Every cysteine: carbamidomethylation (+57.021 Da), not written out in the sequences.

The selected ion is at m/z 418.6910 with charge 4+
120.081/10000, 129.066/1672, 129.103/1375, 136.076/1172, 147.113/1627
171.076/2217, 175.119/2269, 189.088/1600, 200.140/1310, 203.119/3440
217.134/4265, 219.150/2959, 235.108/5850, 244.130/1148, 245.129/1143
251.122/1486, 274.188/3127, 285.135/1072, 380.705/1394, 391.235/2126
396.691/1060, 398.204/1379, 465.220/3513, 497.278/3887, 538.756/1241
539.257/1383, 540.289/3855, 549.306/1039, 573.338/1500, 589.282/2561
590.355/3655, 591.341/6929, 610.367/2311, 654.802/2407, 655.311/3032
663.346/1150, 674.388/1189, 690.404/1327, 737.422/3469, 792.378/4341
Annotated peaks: 175.119 = y1 +R, 274.188 = y2 +V, 540.289 = y4 +HE, 655.311 = y5 +D, 792.378 = y6 +H, 396.691 = y6²⁺, 465.220 = y7²⁺ +H, 538.756 = y8²⁺ +F, 589.282 = y9²⁺ +T, 654.802 = y10²⁺ +M, 189.088 = a2, 120.081 = imm F, 539.257 = y8²⁺ M+1
Rank 1: TDFMTFHHDHEVR, secure
Modified residues: none | Molecular formula: C73H102N22O22S | Calculated monoisotopic mass: 1670.7260 Da | Error: +5.3 ppm | Species: Mus musculus | Residues whose order the peaks leave open: T1-F3, H10-E11

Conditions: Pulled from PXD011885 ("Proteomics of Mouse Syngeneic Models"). Sample: Mus musculus. Sample details: strain: F9; tumor type: teratocarcinoma; extract: membrane-enriched fraction. The enzyme used for digestion was trypsin. Fragmentation was carried out by HCD, with Q Exactive as the instrument.